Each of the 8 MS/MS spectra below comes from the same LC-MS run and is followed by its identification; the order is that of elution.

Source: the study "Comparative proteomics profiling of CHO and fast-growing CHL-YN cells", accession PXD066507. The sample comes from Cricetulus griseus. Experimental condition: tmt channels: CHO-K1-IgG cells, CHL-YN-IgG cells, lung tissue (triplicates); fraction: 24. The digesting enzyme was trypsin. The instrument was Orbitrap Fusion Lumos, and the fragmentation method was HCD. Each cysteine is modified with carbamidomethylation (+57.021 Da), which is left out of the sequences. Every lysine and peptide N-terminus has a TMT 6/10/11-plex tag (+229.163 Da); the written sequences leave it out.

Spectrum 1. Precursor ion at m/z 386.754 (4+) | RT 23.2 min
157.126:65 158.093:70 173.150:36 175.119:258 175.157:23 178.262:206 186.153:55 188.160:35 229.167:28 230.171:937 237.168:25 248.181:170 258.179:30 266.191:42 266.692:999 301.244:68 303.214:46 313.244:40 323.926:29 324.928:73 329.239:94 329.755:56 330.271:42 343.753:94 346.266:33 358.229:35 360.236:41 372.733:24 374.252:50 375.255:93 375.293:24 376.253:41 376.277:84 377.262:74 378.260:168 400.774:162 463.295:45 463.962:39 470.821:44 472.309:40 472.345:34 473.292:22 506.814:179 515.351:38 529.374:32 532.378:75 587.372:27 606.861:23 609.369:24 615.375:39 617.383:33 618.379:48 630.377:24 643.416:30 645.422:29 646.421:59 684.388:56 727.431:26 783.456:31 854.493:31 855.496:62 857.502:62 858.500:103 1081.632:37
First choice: VKNPDKR
Confidence in the match: 98%
Molecular formula: C60[13C]12H125N16[15N]3O17; Calculated mass: 1542.9814 Da; Share of listed intensity explained: 57%; Species: Cricetulus griseus
Fragment assignments:
157.126 65 ?
158.093 70 y_1-NH3
173.150 36 ?
175.119 258 y_1
175.157 23 ?
178.262 206 ?
186.153 55 ?
188.160 35 ?
229.167 28 ?
230.171 937 intact tag
237.168 25 ?
248.181 170 ?
258.179 30 y_2-NH3^2+
266.191 42 ?
266.692 999 y_2^2+
301.244 68 a_1
303.214 46 ?
313.244 40 ?
323.926 29 ?
324.928 73 ?
329.239 94 b_1
329.755 56 ?
330.271 42 ?
343.753 94 b_2^2+
346.266 33 ?
358.229 35 ?
360.236 41 ?
372.733 24 y_4^2+
374.252 50 ?
375.255 93 ?
375.293 24 ?
376.253 41 ?
376.277 84 ?
377.262 74 ?
378.260 168 ?
400.774 162 b_3^2+
463.295 45 ?
463.962 39 ?
470.821 44 ?
472.309 40 ?
472.345 34 ?
473.292 22 ?
506.814 179 b_5^2+
515.351 38 y_2-NH3
529.374 32 ?
532.378 75 y_2
587.372 27 ?
606.861 23 ?
609.369 24 ?
615.375 39 ?
617.383 33 ?
618.379 48 ?
630.377 24 y_3-NH3
643.416 30 ?
645.422 29 ?
646.421 59 ?
684.388 56 KNPD internal
727.431 26 y_4-NH3
783.456 31 ?
854.493 31 ?
855.496 62 ?
857.502 62 ?
858.500 103 y_5
1081.632 37 ?

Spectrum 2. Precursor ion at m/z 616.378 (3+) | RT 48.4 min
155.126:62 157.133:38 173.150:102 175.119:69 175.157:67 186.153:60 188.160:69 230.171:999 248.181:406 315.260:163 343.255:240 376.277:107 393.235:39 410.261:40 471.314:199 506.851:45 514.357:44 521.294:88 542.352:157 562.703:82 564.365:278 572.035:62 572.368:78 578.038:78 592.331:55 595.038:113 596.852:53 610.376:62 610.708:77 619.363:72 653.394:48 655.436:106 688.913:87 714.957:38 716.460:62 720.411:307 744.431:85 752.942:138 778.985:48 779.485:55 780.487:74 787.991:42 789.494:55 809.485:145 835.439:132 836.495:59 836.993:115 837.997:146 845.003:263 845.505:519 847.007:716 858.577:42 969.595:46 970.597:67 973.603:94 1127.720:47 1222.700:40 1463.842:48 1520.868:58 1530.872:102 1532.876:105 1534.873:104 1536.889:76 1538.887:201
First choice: LQALKDTKQD
Confidence in the match: 99%
Molecular formula: C73[13C]12H146N17[15N]3O24; Calculated mass: 1846.1132 Da; Share of listed intensity explained: 40%; Species: Cricetulus griseus
Fragment assignments:
155.126 62 ?
157.133 38 ?
173.150 102 ?
175.119 69 ?
175.157 67 ?
186.153 60 ?
188.160 69 ?
230.171 999 intact tag
248.181 406 ?
315.260 163 a_1
343.255 240 b_1
376.277 107 ?
393.235 39 ?
410.261 40 ?
471.314 199 b_2
506.851 45 b_5^2+
514.357 44 a_3
521.294 88 ?
542.352 157 b_3
562.703 82 ?
564.365 278 b_6^2+
572.035 62 ?
572.368 78 ?
578.038 78 ?
592.331 55 ?
595.038 113 ?
596.852 53 y_6^2+
610.376 62 prec-H2O^3+
610.708 77 prec-NH3^3+
619.363 72 y_3
653.394 48 y_7^2+
655.436 106 b_4
688.913 87 y_8^2+
714.957 38 ?
716.460 62 ?
720.411 307 y_4
744.431 85 y_9-NH3^2+
752.942 138 y_9^2+
778.985 48 ?
779.485 55 ?
780.487 74 ?
787.991 42 ?
789.494 55 ?
809.485 145 ?
835.439 132 y_5
836.495 59 ?
836.993 115 ?
837.997 146 ?
845.003 263 ?
845.505 519 ?
847.007 716 ?
858.577 42 ?
969.595 46 ?
970.597 67 ?
973.603 94 ?
1127.720 47 b_6
1222.700 40 ?
1463.842 48 ?
1520.868 58 ?
1530.872 102 ?
1532.876 105 ?
1534.873 104 ?
1536.889 76 ?
1538.887 201 ?

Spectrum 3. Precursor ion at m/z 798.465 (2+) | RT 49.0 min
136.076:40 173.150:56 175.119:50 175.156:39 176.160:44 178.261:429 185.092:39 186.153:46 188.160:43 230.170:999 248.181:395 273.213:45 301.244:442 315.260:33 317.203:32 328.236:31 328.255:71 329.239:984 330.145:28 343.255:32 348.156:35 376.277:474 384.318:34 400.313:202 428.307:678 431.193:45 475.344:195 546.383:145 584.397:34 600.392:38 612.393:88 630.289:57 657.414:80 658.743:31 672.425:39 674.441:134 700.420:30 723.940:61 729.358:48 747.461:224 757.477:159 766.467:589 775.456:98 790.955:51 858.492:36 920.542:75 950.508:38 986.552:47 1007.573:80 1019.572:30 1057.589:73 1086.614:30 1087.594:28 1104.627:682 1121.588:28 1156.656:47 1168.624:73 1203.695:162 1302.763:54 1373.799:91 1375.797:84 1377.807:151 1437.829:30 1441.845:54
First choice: VVPSYM[+15.9949]QAVK
Confidence in the match: 99%
Molecular formula: C67[13C]8H124N14[15N]2O19S; Calculated mass: 1594.9158 Da; Share of listed intensity explained: 74%
Fragment assignments:
136.076 40 imm. Y
173.150 56 ?
175.119 50 ?
175.156 39 ?
176.160 44 ?
178.261 429 ?
185.092 39 ?
186.153 46 ?
188.160 43 ?
230.170 999 intact tag
248.181 395 ?
273.213 45 ?
301.244 442 a_1
315.260 33 ?
317.203 32 ?
328.236 31 ?
328.255 71 ?
329.239 984 b_1
330.145 28 PSY-H2O internal
343.255 32 ?
348.156 35 PSY internal
376.277 474 y_1
384.318 34 ?
400.313 202 a_2
428.307 678 b_2
431.193 45 ?
475.344 195 y_2
546.383 145 y_3
584.397 34 a_4
600.392 38 ?
612.393 88 b_4
630.289 57 ?
657.414 80 y_4-NH3
658.743 31 ?
672.425 39 ?
674.441 134 y_4
700.420 30 ?
723.940 61 ?
729.358 48 ?
747.461 224 a_5
757.477 159 y_5-CH4SO
766.467 589 prec-CH4SO^2+
775.456 98 b_5
790.955 51 ?
858.492 36 b_6-CH4SO
920.542 75 y_6-CH4SO
950.508 38 ?
986.552 47 b_7-CH4SO
1007.573 80 y_7-CH4SO
1019.572 30 ?
1057.589 73 b_8-CH4SO
1086.614 30 ?
1087.594 28 ?
1104.627 682 y_8-CH4SO
1121.588 28 b_8
1156.656 47 b_9-CH4SO
1168.624 73 y_8
1203.695 162 y_9-CH4SO
1302.763 54 ?
1373.799 91 ?
1375.797 84 ?
1377.807 151 ?
1437.829 30 ?
1441.845 54 ?

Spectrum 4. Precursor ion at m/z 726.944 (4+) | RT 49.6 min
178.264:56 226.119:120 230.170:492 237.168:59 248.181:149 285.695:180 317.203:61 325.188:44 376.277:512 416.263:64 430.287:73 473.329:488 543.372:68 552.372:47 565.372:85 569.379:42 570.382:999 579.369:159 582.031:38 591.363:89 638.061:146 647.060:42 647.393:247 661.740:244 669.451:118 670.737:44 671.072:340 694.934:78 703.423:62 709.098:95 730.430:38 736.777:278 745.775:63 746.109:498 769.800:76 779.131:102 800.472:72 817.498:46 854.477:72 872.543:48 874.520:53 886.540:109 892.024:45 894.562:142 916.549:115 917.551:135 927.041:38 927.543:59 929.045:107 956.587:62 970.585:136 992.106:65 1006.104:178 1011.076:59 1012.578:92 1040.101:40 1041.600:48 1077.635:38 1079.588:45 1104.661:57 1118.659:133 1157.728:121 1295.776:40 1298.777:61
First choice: SLLEQKPCKPAAPQVPPK
Confidence in the match: 99%
Molecular formula: C121[13C]16H230N28[15N]4O33S; Calculated mass: 2903.7442 Da; Share of listed intensity explained: 68%
Fragment assignments:
178.264 56 ?
226.119 120 PQ internal
230.170 492 intact tag
237.168 59 y_2^2+
248.181 149 ?
285.695 180 y_3^2+
317.203 61 b_1
325.188 44 PQV internal
376.277 512 y_1
416.263 64 ?
430.287 73 b_2
473.329 488 y_2
543.372 68 b_3
552.372 47 y_3-H2O
565.372 85 ?
569.379 42 ?
570.382 999 y_3
579.369 159 b_6^2+
582.031 38 ?
591.363 89 b_9^3+
638.061 146 ?
647.060 42 ?
647.393 247 b_11^3+
661.740 244 ?
669.451 118 y_4
670.737 44 ?
671.072 340 b_12^3+
694.934 78 ?
703.423 62 b_13^3+
709.098 95 ?
730.430 38 ?
736.777 278 ?
745.775 63 ?
746.109 498 b_14^3+
769.800 76 ?
779.131 102 b_15^3+
800.472 72 b_5
817.498 46 ?
854.477 72 PCKPAA internal
872.543 48 ?
874.520 53 y_12^2+
886.540 109 b_9^2+
892.024 45 ?
894.562 142 y_6
916.549 115 ?
917.551 135 ?
927.041 38 ?
927.543 59 ?
929.045 107 ?
956.587 62 ?
970.585 136 b_11^2+
992.106 65 ?
1006.104 178 b_12^2+
1011.076 59 ?
1012.578 92 ?
1040.101 40 ?
1041.600 48 ?
1077.635 38 ?
1079.588 45 ?
1104.661 57 ?
1118.659 133 b_14^2+
1157.728 121 b_6
1295.776 40 ?
1298.777 61 ?

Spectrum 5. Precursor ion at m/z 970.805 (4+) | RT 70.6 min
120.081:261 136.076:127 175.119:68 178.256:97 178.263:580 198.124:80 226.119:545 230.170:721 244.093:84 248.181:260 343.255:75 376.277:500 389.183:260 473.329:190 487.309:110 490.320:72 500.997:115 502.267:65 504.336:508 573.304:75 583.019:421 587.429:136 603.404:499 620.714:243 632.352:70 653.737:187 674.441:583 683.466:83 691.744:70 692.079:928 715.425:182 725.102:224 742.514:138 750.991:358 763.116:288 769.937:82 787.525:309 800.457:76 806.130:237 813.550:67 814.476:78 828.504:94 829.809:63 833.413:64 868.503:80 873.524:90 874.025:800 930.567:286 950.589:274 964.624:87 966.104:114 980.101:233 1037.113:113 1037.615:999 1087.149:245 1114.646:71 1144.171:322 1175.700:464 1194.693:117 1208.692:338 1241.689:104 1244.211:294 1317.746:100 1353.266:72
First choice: KAGLSLKDMDLVDVNEAFAPQYLAVQK
Confidence in the match: 99%
Molecular formula: C165[13C]16H295N37[15N]4O49S; Calculated mass: 3879.1991 Da; Share of listed intensity explained: 80%
Fragment assignments:
120.081 261 imm. F
136.076 127 imm. Y
175.119 68 ?
178.256 97 ?
178.263 580 ?
198.124 80 PQ-CO internal
226.119 545 PQ internal
230.170 721 intact tag
244.093 84 NE internal
248.181 260 ?
343.255 75 ?
376.277 500 y_1
389.183 260 PQY internal
473.329 190 ?
487.309 110 y_2-NH3
490.320 72 ?
500.997 115 b_8^3+
502.267 65 PQYL internal
504.336 508 y_2
573.304 75 PQYLA internal
583.019 421 b_10^3+
587.429 136 b_1
603.404 499 y_3
620.714 243 b_11^3+
632.352 70 ?
653.737 187 b_12^3+
674.441 583 y_4
683.466 83 ?
691.744 70 ?
692.079 928 b_13^3+
715.425 182 ?
725.102 224 b_14^3+
742.514 138 ?
750.991 358 b_8^2+
763.116 288 b_15^3+
769.937 82 ?
787.525 309 y_5
800.457 76 ?
806.130 237 b_16^3+
813.550 67 ?
814.476 78 ?
828.504 94 ?
829.809 63 b_17^3+
833.413 64 ?
868.503 80 ?
873.524 90 ?
874.025 800 b_10^2+
930.567 286 b_11^2+
950.589 274 y_6
964.624 87 ?
966.104 114 ?
980.101 233 b_12^2+
1037.113 113 ?
1037.615 999 b_13^2+
1087.149 245 b_14^2+
1114.646 71 ?
1144.171 322 b_15^2+
1175.700 464 y_8
1194.693 117 ?
1208.692 338 b_16^2+
1241.689 104 ?
1244.211 294 b_17^2+
1317.746 100 b_18^2+
1353.266 72 b_19^2+

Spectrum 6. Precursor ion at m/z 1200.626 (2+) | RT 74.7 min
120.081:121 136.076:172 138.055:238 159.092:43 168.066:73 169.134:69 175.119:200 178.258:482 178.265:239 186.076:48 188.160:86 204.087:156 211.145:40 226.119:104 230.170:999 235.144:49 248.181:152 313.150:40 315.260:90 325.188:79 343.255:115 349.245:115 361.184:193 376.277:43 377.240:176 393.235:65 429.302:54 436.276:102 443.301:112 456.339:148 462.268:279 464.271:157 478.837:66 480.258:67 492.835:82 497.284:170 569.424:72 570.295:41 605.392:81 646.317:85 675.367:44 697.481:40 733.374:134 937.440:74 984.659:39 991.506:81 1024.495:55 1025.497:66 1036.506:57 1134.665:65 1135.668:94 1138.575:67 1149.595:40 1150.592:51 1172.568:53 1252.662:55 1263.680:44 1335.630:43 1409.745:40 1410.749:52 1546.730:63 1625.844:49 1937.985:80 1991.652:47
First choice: FSPNTSQFLLVSSWDTSVR
Confidence in the match: 99%
Molecular formula: C106[13C]4H167N26[15N]O33; Calculated mass: 2399.2324 Da; Share of listed intensity explained: 38%
Fragment assignments:
120.081 121 imm. F
136.076 172 ?
138.055 238 ?
159.092 43 imm. W
168.066 73 ?
169.134 69 ?
175.119 200 y_1
178.258 482 ?
178.265 239 ?
186.076 48 ?
188.160 86 ?
204.087 156 ?
211.145 40 ?
226.119 104 ?
230.170 999 intact tag
235.144 49 ?
248.181 152 ?
313.150 40 PNT internal
315.260 90 ?
325.188 79 ?
343.255 115 ?
349.245 115 a_1
361.184 193 ?
376.277 43 ?
377.240 176 b_1
393.235 65 ?
429.302 54 ?
436.276 102 a_2
443.301 112 ?
456.339 148 ?
462.268 279 y_4
464.271 157 b_2
478.837 66 ?
480.258 67 ?
492.835 82 ?
497.284 170 ?
569.424 72 ?
570.295 41 ?
605.392 81 ?
646.317 85 ?
675.367 44 b_4
697.481 40 ?
733.374 134 ?
937.440 74 y_8
984.659 39 ?
991.506 81 b_7
1024.495 55 ?
1025.497 66 ?
1036.506 57 y_9
1134.665 65 ?
1135.668 94 ?
1138.575 67 b_8
1149.595 40 y_10
1150.592 51 y_10 M+1
1172.568 53 ?
1252.662 55 ?
1263.680 44 ?
1335.630 43 ?
1409.745 40 y_12
1410.749 52 y_12 M+1
1546.730 63 ?
1625.844 49 ?
1937.985 80 ?
1991.652 47 ?

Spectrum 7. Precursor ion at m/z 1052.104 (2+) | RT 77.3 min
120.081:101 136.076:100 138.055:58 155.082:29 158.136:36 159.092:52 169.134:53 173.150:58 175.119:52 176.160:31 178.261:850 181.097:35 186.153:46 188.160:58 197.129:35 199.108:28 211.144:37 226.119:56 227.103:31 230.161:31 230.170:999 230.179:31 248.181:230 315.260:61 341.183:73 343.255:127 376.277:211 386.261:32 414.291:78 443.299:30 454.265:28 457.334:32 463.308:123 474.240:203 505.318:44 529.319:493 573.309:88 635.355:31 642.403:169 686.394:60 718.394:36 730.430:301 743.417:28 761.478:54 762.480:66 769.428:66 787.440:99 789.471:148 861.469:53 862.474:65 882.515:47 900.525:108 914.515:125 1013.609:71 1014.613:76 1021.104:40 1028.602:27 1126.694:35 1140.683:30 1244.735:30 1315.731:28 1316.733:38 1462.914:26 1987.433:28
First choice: LADLFPTAALMPGAEK
Confidence in the match: 99%
Molecular formula: C91[13C]8H161N19[15N]2O26S; Calculated mass: 2102.1851 Da; Share of listed intensity explained: 46%; Species: Cricetulus griseus
Fragment assignments:
120.081 101 imm. F
136.076 100 ?
138.055 58 ?
155.082 29 ?
158.136 36 ?
159.092 52 ?
169.134 53 ?
173.150 58 ?
175.119 52 ?
176.160 31 ?
178.261 850 ?
181.097 35 ?
186.153 46 ?
188.160 58 ?
197.129 35 ?
199.108 28 ?
211.144 37 ?
226.119 56 PGA internal
227.103 31 ?
230.161 31 ?
230.170 999 intact tag
230.179 31 ?
248.181 230 ?
315.260 61 a_1
341.183 73 PTAA internal
343.255 127 b_1
376.277 211 y_1
386.261 32 ?
414.291 78 b_2
443.299 30 ?
454.265 28 PTAAL internal
457.334 32 ?
463.308 123 ?
474.240 203 ?
505.318 44 y_2
529.319 493 b_3
573.309 88 ?
635.355 31 ?
642.403 169 b_4
686.394 60 ?
718.394 36 ?
730.430 301 y_5
743.417 28 ?
761.478 54 a_5
762.480 66 ?
769.428 66 ?
787.440 99 ?
789.471 148 b_5
861.469 53 y_6
862.474 65 ?
882.515 47 ?
900.525 108 ?
914.515 125 ?
1013.609 71 ?
1014.613 76 ?
1021.104 40 ?
1028.602 27 ?
1126.694 35 ?
1140.683 30 ?
1244.735 30 ?
1315.731 28 ?
1316.733 38 ?
1462.914 26 ?
1987.433 28 ?

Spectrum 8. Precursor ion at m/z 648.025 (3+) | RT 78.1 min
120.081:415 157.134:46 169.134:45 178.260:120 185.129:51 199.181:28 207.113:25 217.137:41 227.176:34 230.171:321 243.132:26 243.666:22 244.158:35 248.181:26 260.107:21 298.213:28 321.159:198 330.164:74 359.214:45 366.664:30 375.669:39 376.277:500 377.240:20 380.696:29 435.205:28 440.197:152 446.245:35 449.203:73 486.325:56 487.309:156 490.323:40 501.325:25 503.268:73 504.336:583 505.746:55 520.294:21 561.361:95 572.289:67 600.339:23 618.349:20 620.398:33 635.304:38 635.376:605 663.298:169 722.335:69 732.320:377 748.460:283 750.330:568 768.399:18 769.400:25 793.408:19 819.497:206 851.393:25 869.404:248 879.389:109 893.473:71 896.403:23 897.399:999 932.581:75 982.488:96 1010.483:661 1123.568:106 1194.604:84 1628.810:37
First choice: ESGCSFLLALMQK
Confidence in the match: 99%
Molecular formula: C80[13C]8H146N18[15N]2O24S2; Calculated mass: 1941.0469 Da; Share of listed intensity explained: 82%
Fragment assignments:
120.081 415 imm. F
157.134 46 LA-CO internal
169.134 45 ?
178.260 120 ?
185.129 51 LA internal
199.181 28 LL-CO internal
207.113 25 ?
217.137 41 ?
227.176 34 LL internal
230.171 321 intact tag
243.132 26 ?
243.666 22 ?
244.158 35 y_2-NH3^2+
248.181 26 ?
260.107 21 MQ internal
298.213 28 LLA internal
321.159 198 ?
330.164 74 ?
359.214 45 b_1
366.664 30 ?
375.669 39 ?
376.277 500 y_1
377.240 20 ?
380.696 29 ?
435.205 28 ?
440.197 152 ?
446.245 35 b_2
449.203 73 ?
486.325 56 y_2-H2O
487.309 156 y_2-NH3
490.323 40 ?
501.325 25 ?
503.268 73 b_3
504.336 583 y_2
505.746 55 ?
520.294 21 ?
561.361 95 ?
572.289 67 ?
600.339 23 ?
618.349 20 y_3-NH3
620.398 33 ?
635.304 38 a_4
635.376 605 y_3
663.298 169 b_4
722.335 69 a_5
732.320 377 b_5-H2O
748.460 283 y_4
750.330 568 b_5
768.399 18 ?
769.400 25 ?
793.408 19 ?
819.497 206 y_5
851.393 25 ?
869.404 248 a_6
879.389 109 b_6-H2O
893.473 71 ?
896.403 23 ?
897.399 999 b_6
932.581 75 y_6
982.488 96 a_7
1010.483 661 b_7
1123.568 106 b_8
1194.604 84 b_9
1628.810 37 ?